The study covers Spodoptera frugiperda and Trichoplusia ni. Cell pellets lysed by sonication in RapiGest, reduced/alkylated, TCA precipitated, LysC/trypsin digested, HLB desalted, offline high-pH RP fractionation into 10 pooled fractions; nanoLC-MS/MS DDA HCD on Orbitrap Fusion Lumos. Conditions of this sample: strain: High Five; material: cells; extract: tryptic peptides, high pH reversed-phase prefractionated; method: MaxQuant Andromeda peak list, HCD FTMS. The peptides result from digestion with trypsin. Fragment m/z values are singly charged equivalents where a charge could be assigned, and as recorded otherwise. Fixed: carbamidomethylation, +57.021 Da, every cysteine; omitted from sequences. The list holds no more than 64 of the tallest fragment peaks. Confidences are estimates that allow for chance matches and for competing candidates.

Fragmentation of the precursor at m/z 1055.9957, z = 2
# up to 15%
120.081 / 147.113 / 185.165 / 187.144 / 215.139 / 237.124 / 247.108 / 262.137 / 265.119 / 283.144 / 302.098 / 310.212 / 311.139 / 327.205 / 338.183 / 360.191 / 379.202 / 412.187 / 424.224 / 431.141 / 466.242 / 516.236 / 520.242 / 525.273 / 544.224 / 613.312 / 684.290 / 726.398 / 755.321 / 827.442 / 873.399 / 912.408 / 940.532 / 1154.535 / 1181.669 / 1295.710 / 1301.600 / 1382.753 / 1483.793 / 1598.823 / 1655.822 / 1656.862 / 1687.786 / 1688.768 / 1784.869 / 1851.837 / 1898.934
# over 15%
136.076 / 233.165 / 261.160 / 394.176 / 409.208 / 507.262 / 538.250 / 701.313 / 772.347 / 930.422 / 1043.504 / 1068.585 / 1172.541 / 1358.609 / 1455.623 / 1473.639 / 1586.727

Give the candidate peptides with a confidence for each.
IFYTLN(deam)GEELGTAYEFDK
Estimated confidence: very strong, 99%

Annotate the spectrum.
imm F at 120.081 | imm Y at 136.076 | y1+ at 147.113 | internal-TL-CO at 187.144 | internal-TL at 215.139 | a2+ at 233.165 | internal-YT-CO at 237.124 | internal-YT-H2O at 247.108 | b2+ at 261.160 | y2+ at 262.137 | internal-YT at 265.119 | internal-FY-CO at 283.144 | internal-N(deam)GE at 302.098 | internal-FY at 311.139 | internal-FYT-H2O at 394.176 | y3+ at 409.208 | internal-FYT at 412.187 | b3+ at 424.224 | internal-N(deam)GEE at 431.141 | b4-H2O+ at 507.262 | y4-H2O+ at 520.242 | b4+ at 525.273 | y4+ at 538.250 | y5-NH3+ at 684.290 | y5+ at 701.313 | y6-NH3+ at 755.321 | y6+ at 772.347 | y7+ at 873.399 | y8-H2O+ at 912.408 | y8+ at 930.422 | y9+ at 1043.504 | y10-H2O+ at 1154.535 | y10+ at 1172.541 | y11+ at 1301.600 | y12+ at 1358.609 | y13-H2O+ at 1455.623 | y13+ at 1473.639 | y14+ at 1586.727 | y15+ at 1687.786

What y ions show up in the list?
y1, y2, y3, y4, y5, y6, y7, y8, y9, y10, y11, y12, y13, y14 and y15.